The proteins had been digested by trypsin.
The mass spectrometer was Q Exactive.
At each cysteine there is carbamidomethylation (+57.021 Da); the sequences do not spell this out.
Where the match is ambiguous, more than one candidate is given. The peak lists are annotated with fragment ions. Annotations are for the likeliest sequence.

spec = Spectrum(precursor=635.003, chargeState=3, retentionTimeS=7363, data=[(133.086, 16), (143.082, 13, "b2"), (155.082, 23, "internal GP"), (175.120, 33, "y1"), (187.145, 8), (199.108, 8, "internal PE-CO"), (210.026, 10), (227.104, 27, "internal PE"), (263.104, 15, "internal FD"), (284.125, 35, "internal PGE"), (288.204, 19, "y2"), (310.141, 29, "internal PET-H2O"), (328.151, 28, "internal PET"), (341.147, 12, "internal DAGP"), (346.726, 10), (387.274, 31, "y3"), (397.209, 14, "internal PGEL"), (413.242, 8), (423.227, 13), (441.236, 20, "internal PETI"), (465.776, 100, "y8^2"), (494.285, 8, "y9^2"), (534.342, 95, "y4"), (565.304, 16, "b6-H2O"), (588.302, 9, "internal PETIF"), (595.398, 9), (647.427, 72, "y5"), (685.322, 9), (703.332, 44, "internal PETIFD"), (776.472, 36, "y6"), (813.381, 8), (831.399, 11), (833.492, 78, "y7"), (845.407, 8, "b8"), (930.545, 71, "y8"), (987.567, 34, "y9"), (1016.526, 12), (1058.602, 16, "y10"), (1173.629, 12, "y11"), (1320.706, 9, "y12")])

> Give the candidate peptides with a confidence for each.
#1 AAPETIFDAGPGELFVLR 99%

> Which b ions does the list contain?
b2 and b8.